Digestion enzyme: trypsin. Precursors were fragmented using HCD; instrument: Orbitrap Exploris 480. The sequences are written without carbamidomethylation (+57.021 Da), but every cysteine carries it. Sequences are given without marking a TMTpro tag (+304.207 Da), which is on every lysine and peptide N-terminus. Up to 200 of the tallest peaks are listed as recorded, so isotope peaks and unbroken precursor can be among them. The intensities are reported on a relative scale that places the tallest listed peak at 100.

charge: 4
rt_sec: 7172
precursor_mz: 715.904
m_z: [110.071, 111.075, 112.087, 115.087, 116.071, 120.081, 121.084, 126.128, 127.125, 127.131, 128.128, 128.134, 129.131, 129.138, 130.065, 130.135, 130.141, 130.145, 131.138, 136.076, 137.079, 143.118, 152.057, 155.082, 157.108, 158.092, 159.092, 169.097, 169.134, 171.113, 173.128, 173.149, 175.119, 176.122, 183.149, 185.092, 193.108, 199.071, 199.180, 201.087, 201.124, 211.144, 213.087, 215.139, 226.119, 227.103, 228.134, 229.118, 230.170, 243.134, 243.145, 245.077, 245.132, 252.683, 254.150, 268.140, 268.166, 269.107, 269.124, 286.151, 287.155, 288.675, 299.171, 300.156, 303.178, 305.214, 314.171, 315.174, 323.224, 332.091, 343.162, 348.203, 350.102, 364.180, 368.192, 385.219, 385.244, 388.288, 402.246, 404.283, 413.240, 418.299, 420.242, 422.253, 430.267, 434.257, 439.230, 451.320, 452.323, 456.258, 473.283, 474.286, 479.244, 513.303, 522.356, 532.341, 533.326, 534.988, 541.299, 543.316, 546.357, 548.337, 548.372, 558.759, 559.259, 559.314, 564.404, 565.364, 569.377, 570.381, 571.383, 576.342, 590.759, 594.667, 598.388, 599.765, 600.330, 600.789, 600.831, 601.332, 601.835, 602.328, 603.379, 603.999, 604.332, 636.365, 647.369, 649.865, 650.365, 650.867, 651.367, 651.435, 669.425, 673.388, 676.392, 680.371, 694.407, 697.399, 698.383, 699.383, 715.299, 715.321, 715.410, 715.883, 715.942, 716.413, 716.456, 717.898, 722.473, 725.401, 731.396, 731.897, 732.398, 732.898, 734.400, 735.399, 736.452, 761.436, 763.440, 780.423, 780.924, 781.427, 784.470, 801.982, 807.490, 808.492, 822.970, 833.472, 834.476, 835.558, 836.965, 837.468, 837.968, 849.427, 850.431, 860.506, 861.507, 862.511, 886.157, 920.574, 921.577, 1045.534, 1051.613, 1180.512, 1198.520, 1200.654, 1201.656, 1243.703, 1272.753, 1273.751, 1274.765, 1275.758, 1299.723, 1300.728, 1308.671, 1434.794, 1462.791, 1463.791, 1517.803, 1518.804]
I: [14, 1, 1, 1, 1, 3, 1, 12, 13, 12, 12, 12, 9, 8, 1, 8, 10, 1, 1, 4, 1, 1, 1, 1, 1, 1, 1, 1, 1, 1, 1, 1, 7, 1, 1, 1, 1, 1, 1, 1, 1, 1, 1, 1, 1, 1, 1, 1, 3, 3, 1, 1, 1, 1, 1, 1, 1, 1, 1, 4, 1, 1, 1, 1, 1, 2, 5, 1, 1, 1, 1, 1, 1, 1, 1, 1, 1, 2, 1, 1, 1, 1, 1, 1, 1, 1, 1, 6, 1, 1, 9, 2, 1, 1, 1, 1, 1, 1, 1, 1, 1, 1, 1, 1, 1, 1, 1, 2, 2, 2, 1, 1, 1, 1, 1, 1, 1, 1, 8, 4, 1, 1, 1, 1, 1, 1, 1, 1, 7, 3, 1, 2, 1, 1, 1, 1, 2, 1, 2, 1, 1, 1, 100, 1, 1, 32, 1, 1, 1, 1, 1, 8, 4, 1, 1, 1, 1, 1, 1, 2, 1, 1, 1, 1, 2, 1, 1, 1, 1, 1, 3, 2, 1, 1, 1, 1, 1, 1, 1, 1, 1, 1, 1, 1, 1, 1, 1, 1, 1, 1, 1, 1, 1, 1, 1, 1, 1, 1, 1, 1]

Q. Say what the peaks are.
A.
110.071 imm. H
111.075 imm. H M+1
112.087 imm. R-17
126.128 reporter ion
127.125 reporter ion
127.131 reporter ion
128.128 reporter ion
128.134 reporter ion
129.131 reporter ion
129.138 reporter ion
130.135 reporter ion
130.141 reporter ion
130.145 reporter ion
131.138 reporter ion
136.076 imm. Y
137.079 imm. Y M+1
143.118 VA-28 internal
171.113 VA internal
183.149 PI-28 internal
185.092 DP-28 internal
211.144 PI internal
213.087 DP internal
215.139 LE-28 internal
243.134 LE internal
245.077 ED internal
245.132 MI internal
268.166 PVA internal
269.107 HM internal
288.675 b2^2+
305.214 intact tag
314.171 ALE internal
315.174 ALE internal M+1
348.203 PIH internal
413.240 VALE internal
422.253 b5^2+
451.320 y1
452.323 y1 M+1
479.244 PIHM internal
543.316 b7^2+
559.314 b2-17
565.364 y2
576.342 b2
600.831 b8^2+
601.332 b8^2+ M+1
601.835 b8^2+ M+2
603.999 b13^3+
604.332 b13^3+ M+1
650.365 b9^2+
650.867 b9^2+ M+1
651.367 b9^2+ M+2
676.392 y3-18
694.407 y3
731.897 b10^2+
732.398 b10^2+ M+1
732.898 b10^2+ M+2
780.423 b11^2+
780.924 b11^2+ M+1
781.427 b11^2+ M+2
807.490 y4
808.492 y4 M+1
836.965 b12^2+
837.468 b12^2+ M+1
837.968 b12^2+ M+2
920.574 y5
921.577 y5 M+1
1051.613 y6
1200.654 b8
1201.656 b8 M+1
1299.723 b9
1300.728 b9 M+1
1434.794 a10
1462.791 b10
1463.791 b10 M+1

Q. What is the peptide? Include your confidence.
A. RDPVALEDVYPIHMILENK (98%)

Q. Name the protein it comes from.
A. General transcription factor 3C polypeptide 1 (GTF3C1, Q12789), residues 89 to 107.